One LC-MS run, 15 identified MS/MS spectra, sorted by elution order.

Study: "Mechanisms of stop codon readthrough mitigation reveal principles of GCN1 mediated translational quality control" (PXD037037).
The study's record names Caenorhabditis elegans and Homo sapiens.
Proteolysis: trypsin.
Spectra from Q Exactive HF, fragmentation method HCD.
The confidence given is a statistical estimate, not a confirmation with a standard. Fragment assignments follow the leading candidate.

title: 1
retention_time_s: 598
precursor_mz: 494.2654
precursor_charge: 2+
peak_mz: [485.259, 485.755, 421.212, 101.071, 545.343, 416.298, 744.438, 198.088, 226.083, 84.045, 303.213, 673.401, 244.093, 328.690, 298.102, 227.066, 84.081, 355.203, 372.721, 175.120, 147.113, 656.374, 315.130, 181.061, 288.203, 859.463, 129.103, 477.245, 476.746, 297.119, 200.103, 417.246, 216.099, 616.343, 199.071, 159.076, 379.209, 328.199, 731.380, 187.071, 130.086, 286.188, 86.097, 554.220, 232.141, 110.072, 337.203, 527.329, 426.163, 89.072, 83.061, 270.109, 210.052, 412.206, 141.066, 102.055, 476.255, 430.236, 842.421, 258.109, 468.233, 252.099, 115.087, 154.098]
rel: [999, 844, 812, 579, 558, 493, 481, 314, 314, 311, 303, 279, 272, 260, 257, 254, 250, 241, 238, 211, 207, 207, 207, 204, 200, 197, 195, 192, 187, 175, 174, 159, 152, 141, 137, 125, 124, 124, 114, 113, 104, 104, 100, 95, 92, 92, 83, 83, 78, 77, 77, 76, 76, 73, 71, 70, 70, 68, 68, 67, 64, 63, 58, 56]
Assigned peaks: 84.045 (E-H2O immonium), 84.081 (K-NH3 immonium), 86.097 (L/I immonium), 101.071 (a1+), 102.055 (E immonium), 129.103 (y1-H2O+), 130.086 (y1-NH3+), 147.113 (y1+), 159.076 (internal DA-CO), 187.071 (internal DA), 200.103 (internal AQ), 216.099 (a2+), 226.083 (b2-H2O+), 227.066 (b2-NH3+), 244.093 (b2+), 258.109 (internal QE), 286.188 (y2-NH3+), 297.119 (b3-H2O+), 298.102 (b3-NH3+), 303.213 (y2+), 315.130 (b3+), 328.199 (y5-H2O++), 328.690 (y5-NH3++), 337.203 (y5++), 372.721 (y6++), 412.206 (b7-H2O++), 416.298 (y3+), 421.212 (b7++), 426.163 (b4-NH3+), 430.236 (y7++), 485.259 (parent-H2O++), 485.755 (parent-NH3++), 527.329 (y4-H2O+), 545.343 (y4+), 554.220 (b5-H2O+), 656.374 (y5-NH3+), 673.401 (y5+), 744.438 (y6+), 859.463 (y7+)
Call: QDAQEIRK
Match probability: 0.99
Backbone bonds with an ion: 7 of 7
Residues the ladder does not order: none

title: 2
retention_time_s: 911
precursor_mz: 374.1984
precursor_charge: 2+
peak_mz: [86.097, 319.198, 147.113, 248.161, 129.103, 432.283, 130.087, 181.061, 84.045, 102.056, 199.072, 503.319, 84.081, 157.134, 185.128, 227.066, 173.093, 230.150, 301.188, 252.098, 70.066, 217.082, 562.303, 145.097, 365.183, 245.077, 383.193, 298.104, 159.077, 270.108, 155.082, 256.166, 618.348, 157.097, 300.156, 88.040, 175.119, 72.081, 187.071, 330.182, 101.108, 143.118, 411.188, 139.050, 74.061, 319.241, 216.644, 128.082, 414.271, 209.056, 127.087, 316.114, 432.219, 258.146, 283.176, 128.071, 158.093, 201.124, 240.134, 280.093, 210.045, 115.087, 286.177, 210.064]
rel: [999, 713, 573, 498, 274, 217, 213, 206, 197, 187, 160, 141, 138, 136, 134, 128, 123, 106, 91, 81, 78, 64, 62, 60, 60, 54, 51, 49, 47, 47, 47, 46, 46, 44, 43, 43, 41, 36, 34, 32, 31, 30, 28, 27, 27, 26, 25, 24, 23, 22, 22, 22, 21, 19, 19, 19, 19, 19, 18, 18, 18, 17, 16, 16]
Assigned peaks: 74.061 (T immonium), 84.045 (E-H2O immonium), 84.081 (K-NH3 immonium), 86.097 (L/I immonium), 88.040 (D immonium), 101.108 (K immonium), 102.056 (a1+), 129.103 (y1-H2O+), 130.087 (y1-NH3+), 145.097 (internal AT-CO), 147.113 (y1+), 155.082 (internal AT-H2O), 157.134 (internal AL-CO), 159.077 (internal DA-CO), 173.093 (internal AT), 185.128 (internal AL), 187.071 (internal DA), 216.644 (y4++), 217.082 (a2+), 227.066 (b2-H2O+), 230.150 (y2-H2O+), 245.077 (b2+), 248.161 (y2+), 256.166 (internal ALA), 286.177 (internal LAT), 298.104 (b3-H2O+), 300.156 (internal DAL), 301.188 (y3-H2O+), 316.114 (b3+), 319.198 (y3+), 411.188 (b4-H2O+), 414.271 (y4-H2O+), 432.283 (y4+), 503.319 (y5+), 618.348 (y6+)
Call: EDALATK
Match probability: 0.99
Backbone bonds with an ion: 6 of 6
Residues the ladder does not order: none

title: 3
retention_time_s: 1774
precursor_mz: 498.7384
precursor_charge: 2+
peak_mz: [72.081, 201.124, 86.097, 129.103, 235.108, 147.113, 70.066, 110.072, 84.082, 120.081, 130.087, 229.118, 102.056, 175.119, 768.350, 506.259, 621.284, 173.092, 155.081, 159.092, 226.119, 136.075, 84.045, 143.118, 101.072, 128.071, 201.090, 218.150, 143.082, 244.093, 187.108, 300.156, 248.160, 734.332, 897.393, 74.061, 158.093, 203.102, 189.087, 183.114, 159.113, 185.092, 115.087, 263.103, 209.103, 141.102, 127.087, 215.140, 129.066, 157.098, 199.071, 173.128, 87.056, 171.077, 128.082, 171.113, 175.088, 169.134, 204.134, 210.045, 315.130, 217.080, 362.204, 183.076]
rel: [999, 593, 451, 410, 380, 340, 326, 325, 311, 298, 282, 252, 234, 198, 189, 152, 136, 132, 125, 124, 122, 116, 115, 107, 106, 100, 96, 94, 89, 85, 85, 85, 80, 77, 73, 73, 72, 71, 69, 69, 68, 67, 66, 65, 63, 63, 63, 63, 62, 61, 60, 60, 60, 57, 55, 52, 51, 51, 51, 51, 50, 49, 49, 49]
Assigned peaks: 72.081 (V immonium), 74.061 (T immonium), 84.045 (E-H2O immonium), 84.082 (K-NH3 immonium), 87.056 (N immonium), 102.056 (E immonium), 120.081 (F immonium), 129.103 (y1-H2O+), 130.087 (y1-NH3+), 147.113 (y1+), 201.124 (a2+), 229.118 (b2+), 248.160 (y2+), 362.204 (y3+), 506.259 (y5+), 621.284 (y6+), 768.350 (y7+), 897.393 (y8+)
Call: VEFDGSNTK
Match probability: 0.99
Backbone bonds with an ion: 7 of 8
Residues the ladder does not order: G5-S6

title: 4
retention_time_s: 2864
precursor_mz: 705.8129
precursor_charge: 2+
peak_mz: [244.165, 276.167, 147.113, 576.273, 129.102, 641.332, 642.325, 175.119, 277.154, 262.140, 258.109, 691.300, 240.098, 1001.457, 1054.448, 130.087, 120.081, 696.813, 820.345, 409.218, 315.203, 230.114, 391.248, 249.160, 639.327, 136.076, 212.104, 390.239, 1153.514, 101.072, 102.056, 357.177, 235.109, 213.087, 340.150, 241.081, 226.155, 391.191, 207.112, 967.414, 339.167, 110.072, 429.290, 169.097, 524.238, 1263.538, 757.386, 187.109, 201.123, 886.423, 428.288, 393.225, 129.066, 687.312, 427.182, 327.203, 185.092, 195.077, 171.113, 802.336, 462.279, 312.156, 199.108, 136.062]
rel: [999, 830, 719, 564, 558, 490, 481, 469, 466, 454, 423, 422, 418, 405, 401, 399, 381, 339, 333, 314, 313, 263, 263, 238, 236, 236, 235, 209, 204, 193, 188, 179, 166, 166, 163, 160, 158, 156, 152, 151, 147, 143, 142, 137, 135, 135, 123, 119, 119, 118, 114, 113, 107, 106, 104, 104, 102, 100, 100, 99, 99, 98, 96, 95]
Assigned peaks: 101.072 (a1+), 102.056 (E immonium), 120.081 (F immonium), 175.119 (y1+), 230.114 (a2+), 240.098 (b2-H2O+), 241.081 (b2-NH3+), 258.109 (b2+), 276.167 (y2+), 339.167 (b3-H2O+), 340.150 (b3-NH3+), 357.177 (b3+), 391.191 (y3+), 427.182 (b4-NH3+), 576.273 (y5+), 691.300 (y6+), 802.336 (y7-H2O+), 820.345 (y7+), 967.414 (y8+), 1054.448 (y9+), 1153.514 (y10+)
Call: QEVSFEDGQDTR
Match probability: 0.99
Backbone bonds with an ion: 9 of 11
Residues the ladder does not order: Q1-E2, G8-Q9

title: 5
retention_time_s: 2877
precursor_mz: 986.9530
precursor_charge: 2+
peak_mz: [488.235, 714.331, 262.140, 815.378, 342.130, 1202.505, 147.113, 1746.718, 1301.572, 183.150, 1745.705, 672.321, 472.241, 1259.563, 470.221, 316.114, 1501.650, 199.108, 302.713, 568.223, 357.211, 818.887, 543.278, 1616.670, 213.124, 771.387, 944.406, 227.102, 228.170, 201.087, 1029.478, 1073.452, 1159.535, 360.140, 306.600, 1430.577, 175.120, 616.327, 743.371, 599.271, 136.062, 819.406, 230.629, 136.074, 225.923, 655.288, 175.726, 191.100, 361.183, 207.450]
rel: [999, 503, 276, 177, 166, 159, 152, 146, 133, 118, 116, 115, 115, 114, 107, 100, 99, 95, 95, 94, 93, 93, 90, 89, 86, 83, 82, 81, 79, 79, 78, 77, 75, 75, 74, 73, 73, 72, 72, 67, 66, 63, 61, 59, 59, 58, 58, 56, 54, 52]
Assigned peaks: 147.113 (y1+), 199.108 (internal TP), 201.087 (internal AE), 227.102 (internal PE), 228.170 (b2+), 262.140 (y2+), 316.114 (internal EDA), 342.130 (internal PED), 357.211 (b3+), 360.140 (internal EET), 470.221 (y4-H2O+), 472.241 (b4+), 488.235 (y4+), 543.278 (b5+), 568.223 (internal PEPED), 599.271 (y5-H2O+), 655.288 (b6-NH3+), 672.321 (b6+), 714.331 (y6+), 771.387 (b7+), 815.378 (y7+), 1029.478 (b9+), 1073.452 (y9+), 1202.505 (y10+), 1259.563 (b11+), 1301.572 (y11+), 1501.650 (y13+), 1616.670 (y14+), 1745.705 (y15+), 1746.718 (y15+ isotope)
Call: KVEDAEVEEETPEPEDK
Match probability: 0.99
Backbone bonds with an ion: 13 of 16
Residues the ladder does not order: K1-V2, P12-E13, P14-E15

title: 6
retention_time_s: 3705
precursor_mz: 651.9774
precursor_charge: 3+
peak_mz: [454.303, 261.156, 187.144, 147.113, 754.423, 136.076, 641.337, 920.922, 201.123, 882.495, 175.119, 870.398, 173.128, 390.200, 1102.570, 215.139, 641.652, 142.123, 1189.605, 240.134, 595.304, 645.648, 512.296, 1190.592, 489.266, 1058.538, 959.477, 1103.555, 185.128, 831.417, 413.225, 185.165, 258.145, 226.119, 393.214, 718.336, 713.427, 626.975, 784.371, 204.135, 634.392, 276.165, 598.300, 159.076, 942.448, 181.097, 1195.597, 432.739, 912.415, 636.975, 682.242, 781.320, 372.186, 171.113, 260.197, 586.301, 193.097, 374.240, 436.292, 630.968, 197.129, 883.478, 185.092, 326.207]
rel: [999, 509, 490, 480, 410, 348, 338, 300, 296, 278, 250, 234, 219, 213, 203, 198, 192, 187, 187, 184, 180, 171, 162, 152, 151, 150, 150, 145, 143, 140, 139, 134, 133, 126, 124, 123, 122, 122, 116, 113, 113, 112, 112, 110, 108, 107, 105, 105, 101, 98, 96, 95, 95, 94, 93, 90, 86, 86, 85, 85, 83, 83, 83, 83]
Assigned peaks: 147.113 (y1+), 187.144 (a2+), 197.129 (b2-H2O+), 204.135 (y2+), 215.139 (b2+), 261.156 (y3+), 372.186 (y4-H2O+), 390.200 (y4+), 489.266 (y5+), 598.300 (y11++), 718.336 (y7+), 784.371 (y14++), 831.417 (y8+), 870.398 (y16++), 912.415 (y17-NH3++), 920.922 (y17++), 942.448 (y9-NH3+), 959.477 (y9+), 1058.538 (y10+), 1195.597 (y11+)
Call: ITGDNEEHVQLNDVEGGK
Match probability: 0.99
Backbone bonds with an ion: 13 of 17
Residues the ladder does not order: G3-D4, N5-E7, N12-D13

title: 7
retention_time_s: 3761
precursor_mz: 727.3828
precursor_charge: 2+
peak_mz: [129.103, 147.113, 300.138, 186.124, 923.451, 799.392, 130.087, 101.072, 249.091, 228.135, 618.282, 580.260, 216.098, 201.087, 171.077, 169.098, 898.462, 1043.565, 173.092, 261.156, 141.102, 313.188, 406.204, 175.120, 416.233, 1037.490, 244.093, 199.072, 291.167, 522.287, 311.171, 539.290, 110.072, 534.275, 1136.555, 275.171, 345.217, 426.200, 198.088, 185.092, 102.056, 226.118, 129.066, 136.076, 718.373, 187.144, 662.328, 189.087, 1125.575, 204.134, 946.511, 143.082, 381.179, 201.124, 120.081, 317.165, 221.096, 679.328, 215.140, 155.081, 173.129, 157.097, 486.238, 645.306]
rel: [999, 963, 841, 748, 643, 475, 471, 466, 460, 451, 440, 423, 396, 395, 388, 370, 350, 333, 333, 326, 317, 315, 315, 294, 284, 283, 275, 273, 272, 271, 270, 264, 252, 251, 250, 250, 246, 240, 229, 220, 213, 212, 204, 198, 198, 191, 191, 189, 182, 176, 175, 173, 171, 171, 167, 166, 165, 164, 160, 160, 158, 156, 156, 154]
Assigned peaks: 101.072 (a1+), 110.072 (H immonium), 129.103 (y1-H2O+), 130.087 (y1-NH3+), 147.113 (y1+), 198.088 (b2-H2O+), 199.072 (b2-NH3+), 216.098 (b2+), 261.156 (y2+), 311.171 (b3-H2O+), 426.200 (b4-NH3+), 534.275 (y4+), 539.290 (b5-NH3+), 645.306 (y5-NH3+), 662.328 (y5+), 718.373 (parent-H2O++), 799.392 (y6+), 898.462 (y7+), 1125.575 (y9+)
Call: QSLNIVHQC[Carbamidomethyl]LNK
Match probability: 0.99
Backbone bonds with an ion: 8 of 11
Residues the ladder does not order: Q1-S2, N4-I5, C9-L10

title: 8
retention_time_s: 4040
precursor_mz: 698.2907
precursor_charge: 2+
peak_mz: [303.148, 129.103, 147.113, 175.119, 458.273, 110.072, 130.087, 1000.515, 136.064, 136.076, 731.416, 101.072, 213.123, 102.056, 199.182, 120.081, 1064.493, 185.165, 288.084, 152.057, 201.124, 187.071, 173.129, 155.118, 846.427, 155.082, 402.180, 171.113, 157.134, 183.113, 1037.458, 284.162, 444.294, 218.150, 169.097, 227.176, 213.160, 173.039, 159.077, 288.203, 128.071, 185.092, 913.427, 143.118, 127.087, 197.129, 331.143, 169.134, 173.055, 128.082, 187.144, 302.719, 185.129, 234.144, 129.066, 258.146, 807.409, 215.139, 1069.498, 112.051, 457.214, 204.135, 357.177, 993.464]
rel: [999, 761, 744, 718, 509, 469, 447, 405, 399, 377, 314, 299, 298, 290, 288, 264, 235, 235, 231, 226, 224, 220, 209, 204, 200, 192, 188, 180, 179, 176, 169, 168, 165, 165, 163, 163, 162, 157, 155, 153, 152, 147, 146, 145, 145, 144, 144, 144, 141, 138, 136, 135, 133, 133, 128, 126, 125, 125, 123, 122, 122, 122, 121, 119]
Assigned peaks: 120.081 (F immonium), 173.055 (b2+), 175.119 (y1+), 288.084 (b3+), 458.273 (y4+), 807.409 (y7+), 1037.458 (y9+)
Call: GDDADDSFDPVSR
Match probability: 0.90
Backbone bonds with an ion: 6 of 12
Residues the ladder does not order: G1-D2, S7-D9, P10-S12

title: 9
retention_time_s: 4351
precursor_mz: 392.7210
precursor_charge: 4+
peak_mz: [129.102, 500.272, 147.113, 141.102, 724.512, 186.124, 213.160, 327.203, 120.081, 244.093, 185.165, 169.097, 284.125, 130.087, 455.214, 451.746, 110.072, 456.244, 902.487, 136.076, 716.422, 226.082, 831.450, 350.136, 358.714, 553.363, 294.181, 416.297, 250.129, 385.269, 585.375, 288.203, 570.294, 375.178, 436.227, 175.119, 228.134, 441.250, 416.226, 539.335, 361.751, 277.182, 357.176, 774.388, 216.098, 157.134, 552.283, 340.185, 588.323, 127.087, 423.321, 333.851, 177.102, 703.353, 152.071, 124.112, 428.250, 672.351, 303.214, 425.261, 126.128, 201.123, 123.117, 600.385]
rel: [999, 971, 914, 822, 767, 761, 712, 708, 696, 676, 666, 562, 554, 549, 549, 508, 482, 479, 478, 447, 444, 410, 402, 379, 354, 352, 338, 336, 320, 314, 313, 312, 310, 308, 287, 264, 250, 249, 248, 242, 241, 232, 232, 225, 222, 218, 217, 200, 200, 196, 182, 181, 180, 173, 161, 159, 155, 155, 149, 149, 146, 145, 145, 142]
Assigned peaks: 110.072 (H immonium), 129.102 (y1-H2O+), 130.087 (y1-NH3+), 136.076 (Y immonium), 147.113 (y1+), 185.165 (a2+), 213.160 (b2+), 277.182 (y4++), 284.125 (internal PAD), 303.214 (y2+), 327.203 (b3+), 333.851 (y8+++), 340.185 (internal ELP), 350.136 (internal ADY), 357.176 (internal LNE), 358.714 (y5++), 416.226 (y6++), 416.297 (y3+), 428.250 (a4+), 451.746 (y7++), 456.244 (b4+), 500.272 (y8++), 716.422 (y5+), 831.450 (y6+), 902.487 (y7+)
Call: VLNELPADYHLRK
Match probability: 0.99
Backbone bonds with an ion: 11 of 12
Residues the ladder does not order: V1-L2

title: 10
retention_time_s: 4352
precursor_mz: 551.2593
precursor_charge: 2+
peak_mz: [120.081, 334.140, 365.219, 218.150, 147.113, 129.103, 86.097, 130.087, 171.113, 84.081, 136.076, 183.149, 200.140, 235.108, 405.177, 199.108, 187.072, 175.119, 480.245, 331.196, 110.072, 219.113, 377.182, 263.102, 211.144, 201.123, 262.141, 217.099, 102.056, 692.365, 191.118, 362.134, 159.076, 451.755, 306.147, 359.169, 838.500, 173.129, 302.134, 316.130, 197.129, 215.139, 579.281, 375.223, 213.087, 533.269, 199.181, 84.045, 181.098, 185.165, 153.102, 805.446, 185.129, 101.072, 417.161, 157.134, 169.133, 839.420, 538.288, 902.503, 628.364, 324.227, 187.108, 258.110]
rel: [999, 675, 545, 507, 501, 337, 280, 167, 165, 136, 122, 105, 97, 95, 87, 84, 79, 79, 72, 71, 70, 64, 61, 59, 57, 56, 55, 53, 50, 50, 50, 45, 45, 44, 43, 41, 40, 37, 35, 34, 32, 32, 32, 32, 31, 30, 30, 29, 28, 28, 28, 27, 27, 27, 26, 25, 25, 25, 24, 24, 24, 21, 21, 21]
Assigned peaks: 84.081 (K-NH3 immonium), 86.097 (L/I immonium), 120.081 (F immonium), 129.103 (y1-H2O+), 130.087 (y1-NH3+), 136.076 (Y immonium), 147.113 (y1+), 235.108 (a2+), 262.141 (y2+), 263.102 (b2+), 302.134 (internal SDV), 375.223 (y3+), 417.161 (internal DSDV), 538.288 (y4+), 839.420 (y7+)
Call: FDSDVYIDK
Match probability: 0.98
Backbone bonds with an ion: 5 of 8
Residues the ladder does not order: F1-D2, S3-V5

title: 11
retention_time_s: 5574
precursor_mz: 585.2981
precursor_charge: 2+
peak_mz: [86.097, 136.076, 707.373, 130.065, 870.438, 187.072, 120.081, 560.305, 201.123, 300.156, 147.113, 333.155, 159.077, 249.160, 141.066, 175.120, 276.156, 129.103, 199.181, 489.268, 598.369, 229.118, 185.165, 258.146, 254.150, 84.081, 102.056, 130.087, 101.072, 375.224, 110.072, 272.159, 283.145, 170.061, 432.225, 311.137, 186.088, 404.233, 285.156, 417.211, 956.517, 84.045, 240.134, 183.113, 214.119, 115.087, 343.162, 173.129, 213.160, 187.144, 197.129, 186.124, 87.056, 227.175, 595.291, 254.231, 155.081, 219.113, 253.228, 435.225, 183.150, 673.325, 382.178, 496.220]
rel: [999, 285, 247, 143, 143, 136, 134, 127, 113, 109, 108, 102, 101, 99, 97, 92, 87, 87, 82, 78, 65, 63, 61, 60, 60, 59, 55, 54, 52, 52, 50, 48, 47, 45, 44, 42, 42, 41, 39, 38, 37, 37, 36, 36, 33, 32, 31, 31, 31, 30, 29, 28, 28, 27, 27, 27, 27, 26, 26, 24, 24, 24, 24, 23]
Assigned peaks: 84.045 (E-H2O immonium), 84.081 (K-NH3 immonium), 86.097 (L/I immonium), 87.056 (N immonium), 102.056 (E immonium), 120.081 (F immonium), 129.103 (y1-H2O+), 130.087 (y1-NH3+), 136.076 (Y immonium), 147.113 (y1+), 159.077 (a2+), 186.088 (internal AN), 186.124 (internal NV-CO), 187.072 (b2+), 201.123 (internal DL-CO), 214.119 (internal NV), 219.113 (internal FA), 229.118 (internal DL), 258.146 (y2-H2O+), 272.159 (a3+), 276.156 (y2+), 285.156 (internal ANV), 300.156 (b3+), 333.155 (internal FAN), 343.162 (internal NVE), 375.224 (y3+), 382.178 (internal YFA), 432.225 (internal FANV), 489.268 (y4+), 496.220 (internal YFAN), 560.305 (y5+), 707.373 (y6+), 870.438 (y7+)
Call: ADLYFANVEK
Match probability: 0.99
Backbone bonds with an ion: 8 of 9
Residues the ladder does not order: A1-D2

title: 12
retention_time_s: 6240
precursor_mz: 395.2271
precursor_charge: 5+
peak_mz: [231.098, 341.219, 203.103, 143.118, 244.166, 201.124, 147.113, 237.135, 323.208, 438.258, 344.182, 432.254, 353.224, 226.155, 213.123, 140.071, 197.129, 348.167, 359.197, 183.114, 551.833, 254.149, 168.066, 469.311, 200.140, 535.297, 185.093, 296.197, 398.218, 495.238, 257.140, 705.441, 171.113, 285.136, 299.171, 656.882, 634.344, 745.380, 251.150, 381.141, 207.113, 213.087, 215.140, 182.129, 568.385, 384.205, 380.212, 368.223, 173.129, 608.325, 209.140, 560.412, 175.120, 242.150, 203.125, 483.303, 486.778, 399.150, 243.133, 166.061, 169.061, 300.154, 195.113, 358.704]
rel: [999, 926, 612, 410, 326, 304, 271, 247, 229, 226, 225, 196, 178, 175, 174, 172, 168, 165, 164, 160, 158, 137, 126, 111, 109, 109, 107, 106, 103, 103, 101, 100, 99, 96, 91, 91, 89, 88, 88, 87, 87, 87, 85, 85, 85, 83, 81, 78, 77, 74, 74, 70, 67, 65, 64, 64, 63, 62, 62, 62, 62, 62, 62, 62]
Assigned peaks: 147.113 (y1+), 171.113 (y3++), 195.113 (internal PP), 203.103 (a2+), 209.140 (internal VH-CO), 213.087 (b2-H2O+), 215.140 (internal EI-CO), 226.155 (y2-H2O+), 231.098 (b2+), 237.135 (internal VH), 242.150 (internal LQ), 243.133 (internal EI), 244.166 (y2+), 251.150 (internal LH), 257.140 (internal HF-CO), 285.136 (internal HF), 299.171 (internal GLQ), 300.154 (internal IEG), 323.208 (y3-H2O+), 341.219 (y3+), 344.182 (b3+), 353.224 (y6++), 368.223 (y9+++), 384.205 (internal VHF), 398.218 (internal HFL), 469.311 (y4+), 483.303 (y8++), 551.833 (y9++), 568.385 (y5+), 634.344 (b11++), 656.882 (y11-NH3++), 705.441 (y6+)
Call: TEIEGLQVHFLHVKPPK
Match probability: 0.99
Backbone bonds with an ion: 10 of 16
Residues the ladder does not order: T1-E2, E4-V8, F10-L11

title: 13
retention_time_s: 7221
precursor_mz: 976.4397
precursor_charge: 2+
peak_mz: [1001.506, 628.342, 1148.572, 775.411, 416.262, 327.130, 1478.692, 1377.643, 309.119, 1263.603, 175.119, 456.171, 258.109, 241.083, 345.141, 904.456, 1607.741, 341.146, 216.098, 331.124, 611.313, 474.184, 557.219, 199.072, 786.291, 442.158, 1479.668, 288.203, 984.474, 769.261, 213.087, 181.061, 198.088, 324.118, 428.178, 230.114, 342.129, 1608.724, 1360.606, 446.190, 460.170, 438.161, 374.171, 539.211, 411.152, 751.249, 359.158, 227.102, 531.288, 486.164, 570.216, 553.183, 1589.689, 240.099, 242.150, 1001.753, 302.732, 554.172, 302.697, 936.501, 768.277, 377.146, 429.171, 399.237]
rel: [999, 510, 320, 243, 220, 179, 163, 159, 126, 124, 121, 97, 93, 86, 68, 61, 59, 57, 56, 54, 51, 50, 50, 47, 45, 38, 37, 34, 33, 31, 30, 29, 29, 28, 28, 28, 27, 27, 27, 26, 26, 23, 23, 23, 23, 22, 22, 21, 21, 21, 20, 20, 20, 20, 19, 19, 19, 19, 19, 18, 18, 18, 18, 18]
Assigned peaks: 175.119 (y1+), 198.088 (internal SQ-H2O), 199.072 (b2-H2O+), 213.087 (internal PD), 216.098 (internal SQ), 227.102 (internal PE), 230.114 (internal QE-CO), 240.099 (internal QE-H2O), 242.150 (internal QI), 258.109 (internal QE), 288.203 (y2+), 327.130 (b3-H2O+), 331.124 (internal TND), 341.146 (internal PDQ), 345.141 (b3+), 359.158 (internal QET), 374.171 (internal FPE), 377.146 (internal NDF), 399.237 (y3-NH3+), 416.262 (y3+), 446.190 (a4+), 456.171 (b4-H2O+), 460.170 (internal ETND), 474.184 (b4+), 531.288 (y4+), 557.219 (b5-H2O+), 611.313 (y5-NH3+), 628.342 (y5+), 775.411 (y6+), 786.291 (b7-H2O+), 904.456 (y7+), 984.474 (y8-NH3+), 1001.506 (y8+), 1148.572 (y9+), 1263.603 (y10+), 1377.643 (y11+), 1478.692 (y12+), 1607.741 (y13+)
Call: ESQETNDFPEFPDQIR
Match probability: 0.98
Backbone bonds with an ion: 13 of 15
Residues the ladder does not order: E1-Q3

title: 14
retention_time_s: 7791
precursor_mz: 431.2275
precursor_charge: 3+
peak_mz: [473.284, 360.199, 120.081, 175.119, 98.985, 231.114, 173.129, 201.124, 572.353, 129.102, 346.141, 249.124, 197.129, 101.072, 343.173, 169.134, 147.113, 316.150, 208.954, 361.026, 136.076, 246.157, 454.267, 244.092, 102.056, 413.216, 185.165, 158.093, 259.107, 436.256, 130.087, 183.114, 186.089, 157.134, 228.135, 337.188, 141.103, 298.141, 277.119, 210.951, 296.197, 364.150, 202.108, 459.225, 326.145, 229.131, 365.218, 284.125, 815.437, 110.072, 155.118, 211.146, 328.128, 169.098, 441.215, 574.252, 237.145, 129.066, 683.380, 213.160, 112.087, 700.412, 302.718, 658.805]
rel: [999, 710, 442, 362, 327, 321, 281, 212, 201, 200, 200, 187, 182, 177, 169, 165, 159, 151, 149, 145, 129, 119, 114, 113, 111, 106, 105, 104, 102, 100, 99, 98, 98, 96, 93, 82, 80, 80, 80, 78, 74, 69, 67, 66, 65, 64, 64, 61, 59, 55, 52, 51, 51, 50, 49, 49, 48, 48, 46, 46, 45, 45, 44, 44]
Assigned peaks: 101.072 (Q immonium), 102.056 (a1+), 112.087 (R-NH3 immonium), 120.081 (F immonium), 158.093 (y1-NH3+), 173.129 (internal SL-CO), 175.119 (y1+), 183.114 (internal SL-H2O), 185.165 (internal VI-CO), 186.089 (internal NA), 201.124 (internal SL), 213.160 (internal VI), 228.135 (internal QV), 229.131 (y2-NH3+), 237.145 (y4++), 244.092 (internal DQ), 246.157 (y2+), 249.124 (a2+), 259.107 (b2-H2O+), 277.119 (b2+), 298.141 (internal SLD-H2O), 316.150 (internal SLD), 343.173 (y3-NH3+), 346.141 (b3-H2O+), 360.199 (y3+), 364.150 (b3+), 459.225 (b4-H2O+), 473.284 (y4+), 572.353 (y5+), 574.252 (b5-H2O+), 683.380 (y6-NH3+), 700.412 (y6+), 815.437 (y7+)
Call: EFSLDQVINAR
Match probability: 0.99
Backbone bonds with an ion: 9 of 10
Residues the ladder does not order: E1-F2

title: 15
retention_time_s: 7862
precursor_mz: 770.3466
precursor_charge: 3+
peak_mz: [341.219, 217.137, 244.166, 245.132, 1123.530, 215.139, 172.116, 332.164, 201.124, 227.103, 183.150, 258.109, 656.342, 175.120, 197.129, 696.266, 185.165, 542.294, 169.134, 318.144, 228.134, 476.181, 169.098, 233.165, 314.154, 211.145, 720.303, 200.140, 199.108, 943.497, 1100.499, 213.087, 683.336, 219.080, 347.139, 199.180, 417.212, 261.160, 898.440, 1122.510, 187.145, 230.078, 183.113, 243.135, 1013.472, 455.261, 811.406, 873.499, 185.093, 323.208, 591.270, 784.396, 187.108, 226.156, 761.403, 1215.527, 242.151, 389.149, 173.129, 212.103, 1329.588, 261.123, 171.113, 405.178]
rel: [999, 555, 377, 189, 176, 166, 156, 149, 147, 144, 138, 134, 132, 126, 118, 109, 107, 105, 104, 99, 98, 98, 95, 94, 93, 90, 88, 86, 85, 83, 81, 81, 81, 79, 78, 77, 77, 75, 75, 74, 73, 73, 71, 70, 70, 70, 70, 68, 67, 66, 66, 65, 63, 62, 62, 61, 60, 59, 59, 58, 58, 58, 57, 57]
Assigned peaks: 171.113 (y3++), 173.129 (internal IS-CO), 183.113 (internal IS-H2O), 201.124 (internal IS), 212.103 (internal NP), 217.137 (a2+), 219.080 (internal SM), 226.156 (y2-H2O+), 228.134 (y4++), 230.078 (internal ND), 233.165 (internal FL-CO), 244.166 (y2+), 245.132 (b2+), 258.109 (internal QE), 261.160 (internal FL), 314.154 (b3-H2O+), 323.208 (y3-H2O+), 332.164 (b3+), 341.219 (y3+), 347.139 (internal SMQ), 389.149 (internal MQE), 405.178 (internal QEF), 455.261 (y4+), 476.181 (internal SMQE), 542.294 (y5+), 591.270 (b5+), 656.342 (y6+), 720.303 (b6+), 784.396 (y7+), 898.440 (y8+), 1013.472 (y9+), 1100.499 (y10+), 1215.527 (y11+)
Call: MISMQEFLNDSDNQNSNPPK
Match probability: 0.99
Backbone bonds with an ion: 14 of 19
Residues the ladder does not order: M1-I2, M4-Q5, F7-N9, P19-K20